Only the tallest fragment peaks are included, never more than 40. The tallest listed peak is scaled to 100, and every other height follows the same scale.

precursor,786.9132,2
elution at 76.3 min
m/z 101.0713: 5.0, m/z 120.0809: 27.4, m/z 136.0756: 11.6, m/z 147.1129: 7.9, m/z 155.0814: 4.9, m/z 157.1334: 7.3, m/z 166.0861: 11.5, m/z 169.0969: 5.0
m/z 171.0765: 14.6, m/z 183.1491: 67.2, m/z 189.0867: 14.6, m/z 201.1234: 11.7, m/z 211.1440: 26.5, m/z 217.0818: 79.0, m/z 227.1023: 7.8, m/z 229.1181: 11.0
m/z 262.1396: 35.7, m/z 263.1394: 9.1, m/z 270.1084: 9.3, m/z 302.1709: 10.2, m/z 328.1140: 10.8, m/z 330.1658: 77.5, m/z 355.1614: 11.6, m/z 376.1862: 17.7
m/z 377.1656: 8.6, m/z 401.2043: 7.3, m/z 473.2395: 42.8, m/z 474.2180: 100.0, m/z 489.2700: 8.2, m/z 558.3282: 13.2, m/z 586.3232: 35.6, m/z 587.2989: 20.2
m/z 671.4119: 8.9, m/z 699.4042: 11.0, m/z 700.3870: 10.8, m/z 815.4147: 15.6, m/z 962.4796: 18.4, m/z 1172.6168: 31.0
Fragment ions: 147.11 -> y1 +K; 262.14 -> y2 +D; 377.17 -> y3 +D; 474.22 -> y4 +P; 587.30 -> y5 +L; 700.39 -> y6 +L; 815.41 -> y7 +D; 962.48 -> y8 +F; 1172.62 -> y10 +PI; 217.08 -> b2 +TD; 330.17 -> b3 +L; 401.20 -> b4 +A; 189.09 -> a2; 302.17 -> a3; 169.10 -> int. AP; 183.15 -> int. PI-CO; 201.12 -> int. DL-CO; 211.14 -> int. PI; 229.12 -> int. DL; 328.11 -> int. PDD; 376.19 -> int. IFD; 473.24 -> int. PIFD; 489.27 -> int. IFDL; 586.32 -> int. PIFDL; 699.40 -> int. PIFDLL; 120.08 -> imm. F
Possible identities: {"TDLAPIFDLLPDDK": "99%"}
PTMs: none | Elemental formula: C72H113N15O24 | Precursor mass error: +2.3 ppm | Explained intensity: 86% | Bond coverage: 11 of 13 | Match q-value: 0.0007 | From protein: Glycosyl transferase family 8 (Synpcc7942_1271, Q31NR8) | Location: 83-96 | Neutral mass: 1571.812 Da | Specificity: one end was not made by the enzyme

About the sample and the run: Sampled organism(s): Synechococcus elongatus PCC 7942 = FACHB-805. Sample conditions: strain: PCC 7942; material: isolated thylakoid membranes; genotype: wild type; medium: BG11; treatment: growth light (40 µmol photons m-2 s-1); time: 14 days. Protease used: trypsin. Acquisition instrument: Q Exactive.